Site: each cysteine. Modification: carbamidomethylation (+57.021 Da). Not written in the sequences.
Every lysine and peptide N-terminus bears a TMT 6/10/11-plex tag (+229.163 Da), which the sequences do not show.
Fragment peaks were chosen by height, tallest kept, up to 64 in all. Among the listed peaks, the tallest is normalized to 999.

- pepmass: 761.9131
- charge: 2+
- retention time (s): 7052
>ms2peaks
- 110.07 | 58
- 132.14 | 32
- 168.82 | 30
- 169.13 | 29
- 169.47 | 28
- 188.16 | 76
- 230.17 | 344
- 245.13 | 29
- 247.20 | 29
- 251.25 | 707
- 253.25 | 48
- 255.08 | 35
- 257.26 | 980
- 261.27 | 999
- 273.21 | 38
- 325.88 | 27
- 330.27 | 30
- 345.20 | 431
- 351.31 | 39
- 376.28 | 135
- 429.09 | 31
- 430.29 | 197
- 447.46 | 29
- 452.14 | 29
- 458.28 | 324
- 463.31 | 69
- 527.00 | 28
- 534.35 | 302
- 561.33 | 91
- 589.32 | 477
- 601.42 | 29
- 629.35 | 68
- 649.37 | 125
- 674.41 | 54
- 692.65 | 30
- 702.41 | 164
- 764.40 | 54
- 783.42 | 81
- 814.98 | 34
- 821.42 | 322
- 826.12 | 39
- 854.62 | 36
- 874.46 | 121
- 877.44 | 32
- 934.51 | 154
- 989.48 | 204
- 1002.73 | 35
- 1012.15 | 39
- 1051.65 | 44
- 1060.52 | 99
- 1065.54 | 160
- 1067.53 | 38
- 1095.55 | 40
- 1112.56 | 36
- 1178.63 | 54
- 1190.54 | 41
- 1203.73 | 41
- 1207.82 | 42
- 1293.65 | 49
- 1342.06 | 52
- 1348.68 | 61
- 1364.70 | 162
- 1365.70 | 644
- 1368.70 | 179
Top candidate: DLMIGDDASK [high, 99%]
PTMs: only the fixed ones
Chemical formula: C59[13C]8H113N13[15N]2O22S
Error: +0.1 ppm
Matched intensity: 43%
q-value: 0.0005
From protein: Actin-related protein 2 (MGAL_10B061565, A0A8B6EGI0)
Location: 54-63
Organism: Mytilus galloprovincialis
Order taken from the database: none
Labelled peaks: 230.17 tag ion, 345.20 b(1), 376.28 y(1), 430.29 a(2), 458.28 b(2), 463.31 y(2), 534.35 y(3), 561.33 a(3), 589.32 b(3), 649.37 y(4), 674.41 a(4), 702.41 b(4), 764.40 y(5), 821.42 y(6), 874.46 b(6), 934.51 y(7), 989.48 b(7), 1060.52 b(8), 1065.54 y(8), 1178.63 y(9)

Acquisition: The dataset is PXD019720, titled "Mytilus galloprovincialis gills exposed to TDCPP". Sample source (organism): Mytilus galloprovincialis. The sample: run type: fraction series; material: gills; mixed conditions: control, solvent control (acetone) and TDCPP 10 µg/L at 7 and 28 days; extract: high pH reversed-phase peptide fraction; fraction: fraction 3. Digestion was done with trypsin. MS/MS acquired on LTQ Orbitrap Elite.